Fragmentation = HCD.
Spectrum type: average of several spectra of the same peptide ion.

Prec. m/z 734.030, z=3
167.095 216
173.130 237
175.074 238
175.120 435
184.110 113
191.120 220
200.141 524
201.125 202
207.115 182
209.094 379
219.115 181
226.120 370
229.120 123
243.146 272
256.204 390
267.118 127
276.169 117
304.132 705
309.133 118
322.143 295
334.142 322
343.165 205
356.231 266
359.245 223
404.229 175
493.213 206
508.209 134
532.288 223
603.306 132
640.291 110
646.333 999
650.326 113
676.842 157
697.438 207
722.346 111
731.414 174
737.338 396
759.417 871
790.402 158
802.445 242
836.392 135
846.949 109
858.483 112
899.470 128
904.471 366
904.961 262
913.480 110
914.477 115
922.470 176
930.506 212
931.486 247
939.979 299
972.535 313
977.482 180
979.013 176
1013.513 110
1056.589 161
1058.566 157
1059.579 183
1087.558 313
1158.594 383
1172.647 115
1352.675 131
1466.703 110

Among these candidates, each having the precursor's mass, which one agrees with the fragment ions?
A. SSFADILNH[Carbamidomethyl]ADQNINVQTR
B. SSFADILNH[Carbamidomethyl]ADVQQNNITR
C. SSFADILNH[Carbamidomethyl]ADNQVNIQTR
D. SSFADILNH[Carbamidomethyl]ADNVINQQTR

Option D. Compare the matched b and y ions: 17 for A, 16 for B, 18 for C and 20 for D.

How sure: 99%
Marked peaks:
y(1)+ 175.120
y(2)+ 276.169
y(3)+ 404.229
y(4)+ 532.288
y(5)+ 646.333
y(6)+ 759.417
y(7)+ 858.483
y(8)+ 972.535
y(9)+ 1087.558
y(10)+ 1158.594
y(11)+ 1352.675
y(11)++ 676.842
y(12)+ 1466.703
y(13)++ 790.402
y(14)++ 846.949
y(15)++ 904.471
y(16)++ 939.979
b(2)+ 175.074
b(3)+ 322.143
b(5)+ 508.209
b(3)-H2O+ 304.132
internal FA-CO 191.120
internal DI-CO 201.125
internal FA 219.115
internal DI 229.120
internal NH[Carbamidomethyl] 309.133
internal FAD 334.142
y(15)++ M+1 904.961